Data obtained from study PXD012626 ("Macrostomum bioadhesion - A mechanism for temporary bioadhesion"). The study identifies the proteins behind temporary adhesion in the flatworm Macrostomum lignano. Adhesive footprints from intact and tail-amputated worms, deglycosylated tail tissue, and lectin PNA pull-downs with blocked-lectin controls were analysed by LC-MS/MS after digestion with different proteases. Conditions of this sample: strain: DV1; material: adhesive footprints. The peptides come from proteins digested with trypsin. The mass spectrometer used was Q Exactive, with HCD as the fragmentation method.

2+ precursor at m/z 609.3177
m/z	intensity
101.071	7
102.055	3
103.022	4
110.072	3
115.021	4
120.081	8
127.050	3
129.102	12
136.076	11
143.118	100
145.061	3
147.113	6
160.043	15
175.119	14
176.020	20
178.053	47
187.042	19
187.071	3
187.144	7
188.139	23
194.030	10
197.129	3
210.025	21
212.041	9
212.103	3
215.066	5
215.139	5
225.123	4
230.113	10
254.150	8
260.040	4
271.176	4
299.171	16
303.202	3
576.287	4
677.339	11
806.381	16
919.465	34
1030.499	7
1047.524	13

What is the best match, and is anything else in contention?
{"[+57.0215]-IQIETQC[+57.0215]LR": "90%"}

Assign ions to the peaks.
m/z 101.071: imm(Q)
m/z 102.055: imm(E)
m/z 143.118: a1
m/z 175.119: y1
m/z 212.103: int. TQ-H2O
m/z 230.113: int. TQ
m/z 271.176: a2
m/z 299.171: b2
m/z 576.287: y4
m/z 677.339: y5
m/z 806.381: y6
m/z 919.465: y7
m/z 1030.499: y8-NH3
m/z 1047.524: y8

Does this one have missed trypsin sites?
Missed cleavages: none.

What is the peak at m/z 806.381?
m/z 806.381 is due to y6, that is, the last 6 residues (ETQCLR), charge 1+.

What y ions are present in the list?
y1, y4, y5, y6, y7 and y8.